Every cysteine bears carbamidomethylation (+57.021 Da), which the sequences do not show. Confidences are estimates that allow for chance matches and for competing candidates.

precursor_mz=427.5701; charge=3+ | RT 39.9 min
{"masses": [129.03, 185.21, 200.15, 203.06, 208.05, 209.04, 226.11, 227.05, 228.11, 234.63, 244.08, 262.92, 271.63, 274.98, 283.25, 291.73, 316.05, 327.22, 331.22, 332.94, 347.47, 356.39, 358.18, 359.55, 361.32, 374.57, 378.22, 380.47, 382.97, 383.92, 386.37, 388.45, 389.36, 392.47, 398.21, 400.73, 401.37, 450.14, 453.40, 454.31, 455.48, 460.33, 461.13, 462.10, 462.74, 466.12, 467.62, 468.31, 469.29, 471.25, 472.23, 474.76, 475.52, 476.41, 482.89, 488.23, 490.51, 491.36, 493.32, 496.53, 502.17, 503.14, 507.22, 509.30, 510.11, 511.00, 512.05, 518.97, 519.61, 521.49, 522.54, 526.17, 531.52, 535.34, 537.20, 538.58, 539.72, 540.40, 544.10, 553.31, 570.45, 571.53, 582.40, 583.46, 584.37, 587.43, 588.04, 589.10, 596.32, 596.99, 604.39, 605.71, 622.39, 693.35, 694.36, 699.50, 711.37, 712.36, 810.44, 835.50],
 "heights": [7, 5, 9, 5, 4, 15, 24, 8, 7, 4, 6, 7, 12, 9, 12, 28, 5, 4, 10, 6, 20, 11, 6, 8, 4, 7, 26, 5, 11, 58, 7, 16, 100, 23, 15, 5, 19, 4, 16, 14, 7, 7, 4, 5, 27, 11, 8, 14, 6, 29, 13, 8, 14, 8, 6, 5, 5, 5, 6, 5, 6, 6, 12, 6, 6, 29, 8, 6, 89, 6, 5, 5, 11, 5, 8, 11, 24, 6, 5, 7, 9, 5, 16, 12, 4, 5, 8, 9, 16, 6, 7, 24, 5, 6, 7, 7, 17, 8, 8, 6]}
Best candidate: DKNLVENHKLA
Assignment confidence: almost certain
Modified residues: none | Elemental formula: C55H93N17O18 | Error: +0.0 ppm | Explained intensity: 41% | From protein: Probable phosphoribomutase (SPCC1840.05c, O74478)
Ion assignments:
203.06,y2
331.22,y3
468.31,y4
582.40,y5
291.73,y5²⁺
711.37,y6
356.39,y6²⁺
810.44,y7
462.74,y8²⁺
519.61,y9²⁺
389.36,y10³⁺
244.08,b2
358.18,b3
471.25,b4
570.45,b5
699.50,b6
539.72,b9²⁺
596.32,b10²⁺
226.11,b2-H2O
398.21,b7-H2O²⁺ or b10³⁺
453.40,y8-H2O²⁺ or b4-H2O
469.29,y4 13C
712.36,y6 13C

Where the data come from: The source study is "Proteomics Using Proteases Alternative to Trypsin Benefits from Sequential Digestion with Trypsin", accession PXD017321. The sample originates from Schizosaccharomyces pombe OY26. Experimental condition: strain: oy26; material: whole cell lysate; extract: in-gel digest with AspN. Enzyme: Asp-N. Recorded with CID fragmentation (instrument: LTQ Orbitrap Elite). Fragment tolerance: 0.5 m/z.